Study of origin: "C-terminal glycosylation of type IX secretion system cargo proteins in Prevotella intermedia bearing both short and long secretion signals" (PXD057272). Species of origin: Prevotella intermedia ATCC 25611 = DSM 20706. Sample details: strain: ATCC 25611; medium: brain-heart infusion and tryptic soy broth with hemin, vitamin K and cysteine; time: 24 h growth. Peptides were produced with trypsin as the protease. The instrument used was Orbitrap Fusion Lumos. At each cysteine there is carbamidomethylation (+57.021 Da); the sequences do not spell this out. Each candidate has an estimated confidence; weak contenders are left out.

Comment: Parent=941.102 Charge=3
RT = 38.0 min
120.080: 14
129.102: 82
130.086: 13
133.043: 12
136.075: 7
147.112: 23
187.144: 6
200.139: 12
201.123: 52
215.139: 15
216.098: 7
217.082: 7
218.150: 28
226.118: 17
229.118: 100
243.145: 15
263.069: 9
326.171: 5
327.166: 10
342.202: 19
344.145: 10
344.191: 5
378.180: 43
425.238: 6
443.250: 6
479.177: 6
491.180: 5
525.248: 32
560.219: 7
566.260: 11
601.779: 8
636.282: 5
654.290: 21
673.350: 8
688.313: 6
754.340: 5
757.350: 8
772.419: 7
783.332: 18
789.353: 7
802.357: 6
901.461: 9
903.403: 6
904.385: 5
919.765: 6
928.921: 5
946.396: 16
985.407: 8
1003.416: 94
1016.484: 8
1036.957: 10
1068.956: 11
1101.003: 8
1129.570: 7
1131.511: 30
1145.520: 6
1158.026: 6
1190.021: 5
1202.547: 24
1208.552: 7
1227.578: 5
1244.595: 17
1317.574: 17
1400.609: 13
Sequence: VELTNKSELDDLM(+15.99)DAKGYEEFCAK (99%)
Elemental formula: C120H189N29O45S2; Monoisotopic mass: 2820.2834 Da; Cleavages seen: 20 of 23; Species: Prevotella intermedia; Neutral mass: 2820.284 Da
Fragment matches:
120.080	Imm-F
129.102	y1-H2O
130.086	y1-NH3
133.043	Imm-C(cam)
136.075	Imm-Y
147.112	y1
187.144	internal LT-CO
200.139	y2-H2O
201.123	a2
215.139	internal LT
216.098	internal TN
217.082	internal SE
218.150	y2
229.118	b2
243.145	internal NK
263.069	internal M(+15.99)D
342.202	b3
344.145	internal LDD
344.191	internal TNK
378.180	y3
425.238	b4-H2O
443.250	b4
479.177	internal GYEE
491.180	internal DDLM(+15.99)
525.248	y4
566.260	y9++
601.779	y10++
636.282	y5-H2O
654.290	y5
757.350	y13-CH4SO++
772.419	b7
783.332	y6
789.353	y13++
901.461	b8
904.385	y15++
919.765	p-CH4SO+++
946.396	y7
985.407	y8-H2O
1003.416	y8
1036.957	y18-CH4SO++
1068.956	y18++
1129.570	b10
1131.511	y9
1158.026	y20-CH4SO++
1190.021	y20++
1202.547	y10
1227.578	b11-NH3
1244.595	b11
1317.574	y11
1400.609	y12-CH4SO